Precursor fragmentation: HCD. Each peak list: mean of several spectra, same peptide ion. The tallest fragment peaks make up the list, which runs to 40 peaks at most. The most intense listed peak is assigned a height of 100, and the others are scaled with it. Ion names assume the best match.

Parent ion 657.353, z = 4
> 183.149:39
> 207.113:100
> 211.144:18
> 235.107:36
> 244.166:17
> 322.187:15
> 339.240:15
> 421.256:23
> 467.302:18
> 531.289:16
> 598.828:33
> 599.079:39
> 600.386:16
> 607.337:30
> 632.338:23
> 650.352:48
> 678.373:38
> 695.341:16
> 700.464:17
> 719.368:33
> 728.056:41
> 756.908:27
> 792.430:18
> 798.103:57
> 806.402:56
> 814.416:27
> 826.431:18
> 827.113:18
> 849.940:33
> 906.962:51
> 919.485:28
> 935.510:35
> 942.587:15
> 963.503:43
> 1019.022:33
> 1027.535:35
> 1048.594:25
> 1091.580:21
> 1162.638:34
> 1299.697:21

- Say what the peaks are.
  a2 207.113; y20 3+ 798.103; y15 2+ 906.962; y10 2+ 650.352; y16 2+ 963.503; y18 3+ 728.056; y20 4+ M+1 599.079; internal PL-CO 183.149; y5 678.373; b2 235.107; y17 2+ 1027.535; y7 935.510; y9 1162.638; y17-NH3 2+ 1019.022; y14 2+ 849.940; y20 4+ 598.828; y4 607.337; y12 2+ 756.908; y13 2+ 814.416; y8 1048.594; y3 421.256; y18 2+ 1091.580; y10 1299.697; internal PLKQ 467.302; internal PL 211.144; y21 3+ 827.113; internal PLK 339.240; y2 322.187

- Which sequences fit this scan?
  {"FSPLKQINADNVHNLKEAWVFR": "firm"}